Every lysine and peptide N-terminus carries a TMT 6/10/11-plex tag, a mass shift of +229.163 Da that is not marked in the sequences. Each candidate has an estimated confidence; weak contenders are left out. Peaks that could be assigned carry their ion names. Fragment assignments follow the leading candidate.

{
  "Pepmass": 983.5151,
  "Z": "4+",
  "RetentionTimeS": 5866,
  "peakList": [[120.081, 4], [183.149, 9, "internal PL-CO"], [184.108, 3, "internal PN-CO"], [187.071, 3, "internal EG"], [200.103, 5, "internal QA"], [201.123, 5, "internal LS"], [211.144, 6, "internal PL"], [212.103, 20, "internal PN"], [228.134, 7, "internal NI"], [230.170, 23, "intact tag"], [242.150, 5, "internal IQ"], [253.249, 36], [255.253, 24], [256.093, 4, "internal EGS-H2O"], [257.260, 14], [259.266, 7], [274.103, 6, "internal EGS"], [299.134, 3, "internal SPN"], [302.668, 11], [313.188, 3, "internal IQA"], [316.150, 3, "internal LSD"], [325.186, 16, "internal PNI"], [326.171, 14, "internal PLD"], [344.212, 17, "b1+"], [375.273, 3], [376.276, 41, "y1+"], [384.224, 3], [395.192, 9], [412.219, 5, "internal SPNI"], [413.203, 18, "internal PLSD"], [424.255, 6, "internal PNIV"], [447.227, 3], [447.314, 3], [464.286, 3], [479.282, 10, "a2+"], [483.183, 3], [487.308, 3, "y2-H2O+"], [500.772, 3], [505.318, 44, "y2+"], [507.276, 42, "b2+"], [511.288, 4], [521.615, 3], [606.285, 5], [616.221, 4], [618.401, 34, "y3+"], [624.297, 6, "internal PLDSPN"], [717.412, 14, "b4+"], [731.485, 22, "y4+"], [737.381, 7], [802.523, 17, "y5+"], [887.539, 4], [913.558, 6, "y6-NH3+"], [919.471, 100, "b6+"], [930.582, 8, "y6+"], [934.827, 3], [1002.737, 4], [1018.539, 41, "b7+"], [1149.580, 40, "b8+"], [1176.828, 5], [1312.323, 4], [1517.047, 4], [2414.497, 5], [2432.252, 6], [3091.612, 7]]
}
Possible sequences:
* NYPLSDVMPLDSPNIVQAAEGSSSADIQALLEK	90%
Formula: C166[13C]8H282N40[15N]2O58S
Precursor error: -0.6 ppm
Protein's organism: Pisum sativum
Stretches of unproven order: P3-L4, S5-D6, P9-I27

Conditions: Derived from Lathyrus oleraceus subsp. oleraceus. Proteins were proteolysed with trypsin. MS/MS acquired on Q Exactive.